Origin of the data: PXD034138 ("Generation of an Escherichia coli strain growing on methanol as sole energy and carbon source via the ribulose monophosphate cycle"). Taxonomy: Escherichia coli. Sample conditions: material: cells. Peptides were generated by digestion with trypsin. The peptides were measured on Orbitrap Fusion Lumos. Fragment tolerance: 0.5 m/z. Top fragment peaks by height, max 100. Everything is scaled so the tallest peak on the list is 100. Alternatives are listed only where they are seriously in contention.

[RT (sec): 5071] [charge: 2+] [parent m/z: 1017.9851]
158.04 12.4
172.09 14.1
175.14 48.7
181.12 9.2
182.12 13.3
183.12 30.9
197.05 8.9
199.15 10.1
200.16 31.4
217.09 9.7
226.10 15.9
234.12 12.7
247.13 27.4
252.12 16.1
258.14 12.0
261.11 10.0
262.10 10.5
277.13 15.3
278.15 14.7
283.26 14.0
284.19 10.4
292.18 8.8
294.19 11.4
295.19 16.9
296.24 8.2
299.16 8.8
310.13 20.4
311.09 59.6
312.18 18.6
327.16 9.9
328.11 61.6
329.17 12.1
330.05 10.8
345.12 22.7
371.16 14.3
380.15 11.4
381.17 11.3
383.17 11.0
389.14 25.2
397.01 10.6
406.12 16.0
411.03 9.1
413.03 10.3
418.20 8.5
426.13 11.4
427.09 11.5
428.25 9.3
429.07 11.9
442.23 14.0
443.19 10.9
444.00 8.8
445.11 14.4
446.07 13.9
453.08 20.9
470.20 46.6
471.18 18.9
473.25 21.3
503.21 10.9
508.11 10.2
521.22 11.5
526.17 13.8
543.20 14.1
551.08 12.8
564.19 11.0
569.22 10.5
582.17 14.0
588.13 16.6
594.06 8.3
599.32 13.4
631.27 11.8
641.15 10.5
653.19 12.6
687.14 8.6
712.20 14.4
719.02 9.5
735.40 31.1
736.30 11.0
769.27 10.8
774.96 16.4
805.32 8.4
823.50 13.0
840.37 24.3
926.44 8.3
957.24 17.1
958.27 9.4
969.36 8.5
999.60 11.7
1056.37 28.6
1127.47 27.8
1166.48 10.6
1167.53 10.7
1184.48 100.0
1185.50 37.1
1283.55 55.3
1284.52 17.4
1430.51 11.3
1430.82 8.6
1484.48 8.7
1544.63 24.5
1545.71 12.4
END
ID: QAQYNFVGASEQLESAHR
Reliability: 0.99
Mods: none
Formula: C87H131N27O30
Calculated mass: 2033.9555 Da
Share of listed intensity explained: 51%
Cleavages seen: 15 of 17
Protein: Outer membrane protein TolC (tolC, P02930)
Protein positions: 326-343
Protein's organism: Escherichia coli
Residues the ladder does not order: Q1-A2, A16-H17
Peak assignments: y(1)-NH3 at 158.04, a(2) at 172.09, y(1) at 175.14, b(2)-H2O at 182.12, b(2)-NH3 or y(3)-H2O++ at 183.12, b(2) at 200.16, b(3)-H2O at 310.13, b(3)-NH3 at 311.09, b(3) at 328.11, y(3) at 383.17, y(4) at 470.20, y(4) 13C at 471.18, b(4)-H2O at 473.25, y(10)++ at 564.19, y(5)-NH3 at 582.17, b(5)-NH3 at 588.13, y(5) at 599.32, y(6) at 712.20, b(6)-NH3 at 735.40, b(6)-NH3 13C at 736.30, y(7) at 840.37, y(8) at 969.36, y(9) at 1056.37, y(10) at 1127.47, y(11)-H2O at 1166.48, a(11) or y(11)-NH3 at 1167.53, y(11) at 1184.48, y(11) 13C at 1185.50, y(12) at 1283.55, y(12) 13C at 1284.52, y(13) at 1430.51, y(14) at 1544.63, y(14) 13C at 1545.71